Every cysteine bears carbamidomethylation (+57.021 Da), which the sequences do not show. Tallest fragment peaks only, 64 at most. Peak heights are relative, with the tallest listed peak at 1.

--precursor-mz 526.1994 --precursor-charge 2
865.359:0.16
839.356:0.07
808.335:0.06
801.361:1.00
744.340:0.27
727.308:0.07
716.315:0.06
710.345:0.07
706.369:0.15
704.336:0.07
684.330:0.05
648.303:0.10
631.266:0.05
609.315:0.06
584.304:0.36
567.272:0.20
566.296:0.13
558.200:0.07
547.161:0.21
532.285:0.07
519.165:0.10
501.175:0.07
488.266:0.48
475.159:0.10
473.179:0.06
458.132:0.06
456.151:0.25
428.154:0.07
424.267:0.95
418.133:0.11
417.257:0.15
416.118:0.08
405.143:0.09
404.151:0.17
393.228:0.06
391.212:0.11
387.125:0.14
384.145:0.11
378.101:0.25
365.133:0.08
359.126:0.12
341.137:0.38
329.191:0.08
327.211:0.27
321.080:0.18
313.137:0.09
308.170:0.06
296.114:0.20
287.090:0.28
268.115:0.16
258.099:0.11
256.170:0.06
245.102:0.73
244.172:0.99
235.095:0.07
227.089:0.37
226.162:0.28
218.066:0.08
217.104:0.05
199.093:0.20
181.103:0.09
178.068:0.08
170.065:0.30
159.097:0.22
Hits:
* WGCCPM(ox)PK	secure
Elemental formula: C44H66N12O12S3; Calculated mass: 1050.4085 Da; Share of listed intensity explained: 44%; Protein's organism: Sparus aurata; Stretches of unproven order: P7-K8
Ions assigned: 244.17 [y(2)]; 391.21 [y(3)]; 488.27 [y(4)]; 648.30 [y(5)]; 808.34 [y(6)]; 865.36 [y(7)]; 404.15 [b(3)]; 226.16 [y(2)-H2O]; 327.21 [y(3)-CH4SO]; 424.27 [y(4)-CH4SO]; 584.30 [y(5)-CH4SO]; 744.34 [y(6)-CH4SO]; 801.36 [y(7)-CH4SO]; 159.10 [a(1)]

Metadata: The analysed material came from Sparus aurata. The study examines how liver protein abundance in juvenile gilthead sea bream changes when water temperature drops, mimicking winter conditions. Fish in recirculating aquaculture tanks were cooled from 18 °C to 11 °C over 4 weeks, then held at 11 °C for 4 more weeks. Livers were sampled at the start (t0), end of cooling (t1) and end of cold maintenance (t2), pooled in three pools of three fish per time point, and analysed by label-free shotgun proteomics with two technical replicates. Recorded for this sample: material: liver (pool of three fish); time: t2 (end of 4-week cold maintenance at 11 °C); medium: experimental feed formulation; setting: recirculating aquaculture system tanks; extract: urea/thiourea/CHAPS protein extract, filter-aided tryptic digest. Proteins were proteolysed with trypsin. Instrument of acquisition: Q-Tof Ultima.